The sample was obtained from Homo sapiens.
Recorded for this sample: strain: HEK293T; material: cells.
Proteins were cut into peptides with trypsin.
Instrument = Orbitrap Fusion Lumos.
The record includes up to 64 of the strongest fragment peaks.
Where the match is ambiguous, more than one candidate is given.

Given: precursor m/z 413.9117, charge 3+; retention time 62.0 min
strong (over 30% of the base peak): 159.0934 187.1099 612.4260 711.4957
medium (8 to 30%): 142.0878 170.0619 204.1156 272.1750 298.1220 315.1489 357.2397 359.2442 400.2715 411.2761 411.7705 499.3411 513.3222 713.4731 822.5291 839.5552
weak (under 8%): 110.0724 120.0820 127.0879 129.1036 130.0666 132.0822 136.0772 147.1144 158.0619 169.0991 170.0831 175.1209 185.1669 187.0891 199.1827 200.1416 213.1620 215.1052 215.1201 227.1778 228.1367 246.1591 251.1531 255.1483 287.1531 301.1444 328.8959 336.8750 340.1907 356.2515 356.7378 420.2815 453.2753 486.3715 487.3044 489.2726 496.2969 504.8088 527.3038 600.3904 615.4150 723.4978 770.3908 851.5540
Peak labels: [(175.1209, "y1 +R"), (272.1750, "y2 +P"), (400.2715, "y3 +K"), (499.3411, "y4 +V"), (612.4260, "y5 +I"), (711.4957, "y6 +V"), (356.2515, "y6++"), (839.5552, "y7 +Q"), (420.2815, "y7++"), (513.3222, "y8++ +W"), (215.1052, "b2 +DV"), (255.1483, "y2-NH3"), (822.5291, "y7-NH3"), (411.7705, "y7-NH3++"), (504.8088, "y8-NH3++"), (187.1099, "a2"), (185.1669, "int. VI-CO"), (200.1416, "int. QV-CO"), (213.1620, "int. VI"), (228.1367, "int. QV"), (287.1531, "int. WQ-CO"), (315.1489, "int. WQ"), (527.3038, "int. WQVI"), (159.0934, "W immonium")]
Ranking:
1) DVWQVIVKPR 99%
Formula: C58H94N16O14
Theoretical neutral mass: 1238.7135 Da
Mass error: -0.2 ppm
Intensity explained: 65%
Bond coverage: 8 of 9
Protein match: Insulin receptor substrate 4 (IRS4, O14654)
Protein positions: 233-242